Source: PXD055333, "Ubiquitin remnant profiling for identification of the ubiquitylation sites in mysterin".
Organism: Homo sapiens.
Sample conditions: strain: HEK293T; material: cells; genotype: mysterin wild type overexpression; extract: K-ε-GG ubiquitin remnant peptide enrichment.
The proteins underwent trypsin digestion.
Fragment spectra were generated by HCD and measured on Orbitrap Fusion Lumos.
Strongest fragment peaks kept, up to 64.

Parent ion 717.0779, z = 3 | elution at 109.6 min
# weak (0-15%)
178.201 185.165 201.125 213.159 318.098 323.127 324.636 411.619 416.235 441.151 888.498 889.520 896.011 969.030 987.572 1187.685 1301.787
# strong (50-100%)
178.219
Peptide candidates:
  VLFPATGYLSIVWK(+114.04)TLAR	strong
Calculated monoisotopic mass: 2148.2095 Da; Error: +1.1 ppm; Explained intensity: 26%; Source protein: Fatty acid synthase (FASN, P49327); Position in protein: 884-901; Precursor neutral mass: 2148.212 Da; Residues the ladder does not order: V1-L2, F3-L9, S10-I11, W13-R18
Ion assignments: a2 = 185.165 | b2 = 213.159 | y6 = 888.498 | y16 2+ = 969.030 | y7 = 987.572 | y9 = 1187.685